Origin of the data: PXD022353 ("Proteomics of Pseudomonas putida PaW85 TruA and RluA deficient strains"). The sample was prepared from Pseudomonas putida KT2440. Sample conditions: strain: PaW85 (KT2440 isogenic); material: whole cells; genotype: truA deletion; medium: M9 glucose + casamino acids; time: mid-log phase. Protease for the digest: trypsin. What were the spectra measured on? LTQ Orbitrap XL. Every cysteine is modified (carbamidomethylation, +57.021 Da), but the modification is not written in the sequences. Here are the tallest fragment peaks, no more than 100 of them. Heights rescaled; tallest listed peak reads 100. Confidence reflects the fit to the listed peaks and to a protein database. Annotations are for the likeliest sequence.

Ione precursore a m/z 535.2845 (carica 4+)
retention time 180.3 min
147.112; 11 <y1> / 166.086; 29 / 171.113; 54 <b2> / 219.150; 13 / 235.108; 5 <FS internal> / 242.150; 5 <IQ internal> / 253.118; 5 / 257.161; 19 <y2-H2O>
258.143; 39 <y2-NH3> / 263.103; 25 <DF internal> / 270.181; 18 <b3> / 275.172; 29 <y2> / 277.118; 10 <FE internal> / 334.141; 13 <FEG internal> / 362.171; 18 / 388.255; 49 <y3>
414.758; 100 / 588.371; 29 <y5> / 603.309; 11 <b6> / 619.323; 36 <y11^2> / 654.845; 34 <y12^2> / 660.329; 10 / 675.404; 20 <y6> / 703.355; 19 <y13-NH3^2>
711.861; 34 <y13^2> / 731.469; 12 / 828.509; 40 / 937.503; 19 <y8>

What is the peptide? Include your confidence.
VAVFEGLNAGDKDFSSIIQK, 0.99

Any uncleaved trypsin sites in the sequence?
Uncut after K12; total 1.